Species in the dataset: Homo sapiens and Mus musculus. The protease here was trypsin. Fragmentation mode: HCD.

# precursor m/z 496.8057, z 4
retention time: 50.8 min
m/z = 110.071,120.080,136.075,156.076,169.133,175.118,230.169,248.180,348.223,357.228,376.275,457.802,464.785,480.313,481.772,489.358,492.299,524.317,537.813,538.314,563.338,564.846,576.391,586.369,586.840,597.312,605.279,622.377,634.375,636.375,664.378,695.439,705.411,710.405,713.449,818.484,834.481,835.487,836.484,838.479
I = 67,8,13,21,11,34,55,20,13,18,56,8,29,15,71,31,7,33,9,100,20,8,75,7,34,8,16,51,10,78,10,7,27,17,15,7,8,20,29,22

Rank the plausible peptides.
(tmt)-EMDK(tmt)LPVHSIK(tmt), probable

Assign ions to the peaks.
538.314 b5++
636.375 b7++
576.391 y3+
481.772 b4++
110.071 imm. H
376.275 y1+
230.169 whole tag
586.840 b6++
489.358 y2+
357.228 y4++
605.279 b3+
713.449 y4+
348.223 y4-H2O++
695.439 y4-H2O+
492.299 parent-H2O++++